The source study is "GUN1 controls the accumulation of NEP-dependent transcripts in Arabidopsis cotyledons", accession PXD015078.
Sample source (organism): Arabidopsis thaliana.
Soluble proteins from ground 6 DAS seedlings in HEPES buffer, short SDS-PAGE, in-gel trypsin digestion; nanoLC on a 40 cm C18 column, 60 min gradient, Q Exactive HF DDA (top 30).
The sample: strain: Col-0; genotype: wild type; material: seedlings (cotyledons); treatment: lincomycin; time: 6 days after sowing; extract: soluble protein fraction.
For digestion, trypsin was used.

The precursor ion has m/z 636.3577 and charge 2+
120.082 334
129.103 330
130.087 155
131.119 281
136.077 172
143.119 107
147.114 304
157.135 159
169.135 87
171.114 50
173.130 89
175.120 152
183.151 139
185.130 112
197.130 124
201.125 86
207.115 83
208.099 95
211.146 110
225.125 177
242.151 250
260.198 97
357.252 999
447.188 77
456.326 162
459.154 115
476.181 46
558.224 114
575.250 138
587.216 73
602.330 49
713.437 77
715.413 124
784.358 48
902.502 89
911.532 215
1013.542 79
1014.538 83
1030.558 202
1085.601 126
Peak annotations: 129.103: y(1)-H2O, 130.087: y(1)-NH3, 147.114: y(1), 225.125: b(2)-NH3, 242.151: b(2), 260.198: y(2), 357.252: y(3), 447.188: int. EW(diox)V, 456.326: y(4), 476.181: int. QEW(diox), 575.250: int. QEW(diox)V, 902.502: y(7), 1013.542: y(8)-NH3, 1014.538: y(8)-NH3 M+1, 1030.558: y(8)
Plausible peptides:
- LQQEW(diox)VVPLK (85%)
Mods: dioxidation on W5 | Monoisotopic mass: 1270.6921 Da | Error: +6.8 ppm | Explained intensity: 51% | Bond coverage: 6 of 9 | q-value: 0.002 | Observed mass: 1270.701 Da | Residues the ladder does not order: L1-Q2, E4-V6